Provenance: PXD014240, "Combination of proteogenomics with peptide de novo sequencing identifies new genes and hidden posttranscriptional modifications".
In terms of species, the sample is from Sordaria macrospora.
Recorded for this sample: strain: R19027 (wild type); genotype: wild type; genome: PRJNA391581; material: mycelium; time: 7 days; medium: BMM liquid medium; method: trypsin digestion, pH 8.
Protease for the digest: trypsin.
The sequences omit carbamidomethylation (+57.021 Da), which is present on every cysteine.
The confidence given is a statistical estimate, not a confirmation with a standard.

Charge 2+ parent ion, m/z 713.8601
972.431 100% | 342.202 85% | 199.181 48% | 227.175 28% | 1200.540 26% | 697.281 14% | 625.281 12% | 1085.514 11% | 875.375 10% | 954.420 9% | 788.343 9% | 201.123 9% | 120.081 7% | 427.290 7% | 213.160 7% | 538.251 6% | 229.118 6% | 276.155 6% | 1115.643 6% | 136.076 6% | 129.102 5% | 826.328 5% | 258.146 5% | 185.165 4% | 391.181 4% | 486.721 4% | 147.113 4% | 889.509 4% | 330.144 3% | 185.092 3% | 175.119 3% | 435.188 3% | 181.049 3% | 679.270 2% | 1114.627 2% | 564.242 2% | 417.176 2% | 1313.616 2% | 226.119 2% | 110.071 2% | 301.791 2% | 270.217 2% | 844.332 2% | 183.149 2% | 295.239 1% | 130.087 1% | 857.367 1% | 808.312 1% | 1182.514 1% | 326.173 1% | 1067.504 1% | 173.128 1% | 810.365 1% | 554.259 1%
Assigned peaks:
147.113,y1+ +K
276.155,y2+ +E
391.181,y3+ +D
538.251,y4+ +F
625.281,y5+ +S
788.343,y6+ +Y
875.375,y7+ +S
972.431,y8+ +P
486.721,y8++
1085.514,y9+ +L
1200.540,y10+ +D
1313.616,y11+ +L
227.175,b2+ +LL
342.202,b3+ +D
129.102,y1-H2O+
130.087,y1-NH3+
258.146,y2-H2O+
857.367,y7-H2O+
954.420,y8-H2O+
1067.504,y9-H2O+
199.181,a2+
185.092,internal-PS
201.123,internal-LD-CO
229.118,internal-LD
326.173,internal-DLP
435.188,internal-PSYS
697.281,internal-PSYSFD
120.081,imm F
136.076,imm Y
Suggested sequence: LLDLPSYSFDEK
Probability correct: 99%
Monoisotopic mass: 1425.7028 Da
Bonds covered: 11 of 11
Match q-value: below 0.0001
Order not shown by the fragments: none